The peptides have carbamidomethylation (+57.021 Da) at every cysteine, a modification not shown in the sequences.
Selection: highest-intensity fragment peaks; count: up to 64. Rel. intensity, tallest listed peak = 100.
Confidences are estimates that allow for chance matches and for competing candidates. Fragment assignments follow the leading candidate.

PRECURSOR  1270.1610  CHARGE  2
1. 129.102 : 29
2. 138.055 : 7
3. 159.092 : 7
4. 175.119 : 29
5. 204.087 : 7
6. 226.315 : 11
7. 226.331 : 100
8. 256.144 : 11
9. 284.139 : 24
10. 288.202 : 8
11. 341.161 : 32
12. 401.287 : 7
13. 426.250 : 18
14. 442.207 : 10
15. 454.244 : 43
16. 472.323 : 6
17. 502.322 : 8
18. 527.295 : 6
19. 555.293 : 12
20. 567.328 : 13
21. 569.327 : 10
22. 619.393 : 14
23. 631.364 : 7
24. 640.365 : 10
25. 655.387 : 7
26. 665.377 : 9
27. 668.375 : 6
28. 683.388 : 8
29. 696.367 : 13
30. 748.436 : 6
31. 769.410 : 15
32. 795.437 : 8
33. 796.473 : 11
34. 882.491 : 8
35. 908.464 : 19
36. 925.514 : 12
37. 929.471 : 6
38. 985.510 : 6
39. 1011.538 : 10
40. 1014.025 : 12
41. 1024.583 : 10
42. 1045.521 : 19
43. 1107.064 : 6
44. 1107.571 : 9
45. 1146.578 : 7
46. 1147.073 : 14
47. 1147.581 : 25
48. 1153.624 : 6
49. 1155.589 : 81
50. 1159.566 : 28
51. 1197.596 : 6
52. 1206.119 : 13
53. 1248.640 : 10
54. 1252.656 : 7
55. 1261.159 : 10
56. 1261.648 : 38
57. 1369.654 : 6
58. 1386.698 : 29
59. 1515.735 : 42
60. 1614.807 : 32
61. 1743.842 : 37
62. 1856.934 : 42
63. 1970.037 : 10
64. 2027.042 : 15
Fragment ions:
| m/z | ion |
|---|---|
| 159.09 | immonium W |
| 175.12 | y1 |
| 256.14 | internal PW-CO |
| 284.14 | internal PW |
| 288.20 | y2 |
| 341.16 | internal PWG |
| 401.29 | y3 |
| 442.21 | internal TPWG |
| 454.24 | internal PWGI |
| 472.32 | y4 |
| 567.33 | internal PWGII |
| 619.39 | y5 |
| 665.38 | b6-H2O |
| 683.39 | b6 |
| 696.37 | internal PWGIIE |
| 748.44 | y6 |
| 796.47 | b7 |
| 908.46 | y7 |
| 925.51 | b8 |
| 985.51 | y16^2 |
| 1014.03 | y17^2 |
| 1024.58 | b9 |
| 1045.52 | y8 |
| 1107.06 | y18^2 |
| 1107.57 | y18^2 M+1 |
| 1146.58 | y19-H2O^2 |
| 1147.07 | y19-NH3^2 |
| 1147.58 | y19-NH3^2 M+1 |
| 1153.62 | b10 |
| 1155.59 | y19^2 |
| 1159.57 | y9 |
| 1197.60 | y20-NH3^2 |
| 1206.12 | y20^2 |
| 1261.16 | precursor-H2O^2 |
| 1261.65 | precursor-NH3^2 |
| 1386.70 | y11 |
| 1515.74 | y12 |
| 1614.81 | y13 |
| 1743.84 | y14 |
| 1856.93 | y15 |
| 2027.04 | y17 |
Ranked matches:
1. KTPWGIIEVENLNHCEFALLR, 99%
Modifications: only the fixed ones
Elemental formula: C115H179N31O32S
Precursor mass error: +0.8 ppm
Bonds covered: 19 of 20
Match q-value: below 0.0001
Neutral mass: 2538.307 Da
Order not shown by the fragments: N11-L12

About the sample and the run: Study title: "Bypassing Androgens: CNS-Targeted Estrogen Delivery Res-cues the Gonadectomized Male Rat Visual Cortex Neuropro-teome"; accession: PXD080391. The sample comes from Rattus norvegicus. Sample details: strain: Brown Norway; material: visual cortex; treatment: orchiectomy. Proteins were proteolysed with trypsin. Instrument of acquisition: Orbitrap Exploris 480.